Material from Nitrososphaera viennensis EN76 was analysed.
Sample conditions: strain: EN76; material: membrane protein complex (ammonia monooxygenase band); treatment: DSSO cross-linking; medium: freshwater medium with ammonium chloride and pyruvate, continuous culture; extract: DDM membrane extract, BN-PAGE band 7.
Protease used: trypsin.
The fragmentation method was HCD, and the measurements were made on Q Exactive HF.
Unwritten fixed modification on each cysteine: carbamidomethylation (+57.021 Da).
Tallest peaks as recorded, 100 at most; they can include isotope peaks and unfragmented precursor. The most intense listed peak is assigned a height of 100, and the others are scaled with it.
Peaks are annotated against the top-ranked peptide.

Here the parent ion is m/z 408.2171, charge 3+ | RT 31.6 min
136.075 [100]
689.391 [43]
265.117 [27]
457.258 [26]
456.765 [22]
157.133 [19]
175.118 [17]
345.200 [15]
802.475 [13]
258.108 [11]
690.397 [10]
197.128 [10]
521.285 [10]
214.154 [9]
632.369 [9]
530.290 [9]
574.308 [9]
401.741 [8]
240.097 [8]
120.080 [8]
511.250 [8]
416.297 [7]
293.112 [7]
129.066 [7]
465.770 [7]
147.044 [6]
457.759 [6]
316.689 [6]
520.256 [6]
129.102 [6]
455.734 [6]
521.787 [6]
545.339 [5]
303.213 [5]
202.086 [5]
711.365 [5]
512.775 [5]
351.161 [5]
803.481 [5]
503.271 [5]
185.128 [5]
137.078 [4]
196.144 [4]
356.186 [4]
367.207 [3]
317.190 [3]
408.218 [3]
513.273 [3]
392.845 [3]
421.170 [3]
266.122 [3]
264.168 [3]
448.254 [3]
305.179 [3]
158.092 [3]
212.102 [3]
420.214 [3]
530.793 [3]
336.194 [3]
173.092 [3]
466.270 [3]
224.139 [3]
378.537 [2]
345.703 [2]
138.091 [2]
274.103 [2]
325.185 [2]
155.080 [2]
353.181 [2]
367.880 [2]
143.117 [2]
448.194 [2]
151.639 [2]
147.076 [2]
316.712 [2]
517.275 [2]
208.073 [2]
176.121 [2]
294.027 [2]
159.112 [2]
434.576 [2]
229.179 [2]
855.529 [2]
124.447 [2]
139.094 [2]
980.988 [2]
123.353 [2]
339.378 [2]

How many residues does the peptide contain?
It has 10 residues.

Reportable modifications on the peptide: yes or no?
No reportable modification.

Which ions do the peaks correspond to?
175.12 -> y1+ +R; 303.21 -> y2+ +K; 416.30 -> y3+ +L; 545.34 -> y4+ +E; 632.37 -> y5+ +S; 316.69 -> y5++; 689.39 -> y6+ +G; 345.20 -> y6++; 802.48 -> y7+ +I; 401.74 -> y7++; 465.77 -> y8++ +Q; 530.29 -> y9++ +E; 293.11 -> b2+ +YE; 421.17 -> b3+ +Q; 158.09 -> y1-NH3+; 264.17 -> y4-H2O++; 336.19 -> y6-H2O++; 456.77 -> y8-H2O++; 457.26 -> y8-NH3++; 521.29 -> y9-H2O++; 265.12 -> a2+; 408.22 -> precursor+++; 240.10 -> int. EQ-H2O; 258.11 -> int. EQ; 274.10 -> int. GSE; 136.08 -> imm Y; 137.08 -> imm Y iso1; 176.12 -> y1+ iso1; 266.12 -> a2+ iso1; 317.19 -> y5++ iso1; 345.70 -> y6++ iso1; 457.76 -> y8-NH3++ iso1; 466.27 -> y8++ iso1; 521.79 -> y9-H2O++ iso1; 530.79 -> y9++ iso1; 690.40 -> y6+ iso1; 803.48 -> y7+ iso1

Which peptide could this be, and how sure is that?
YEQIGSELKR (99%)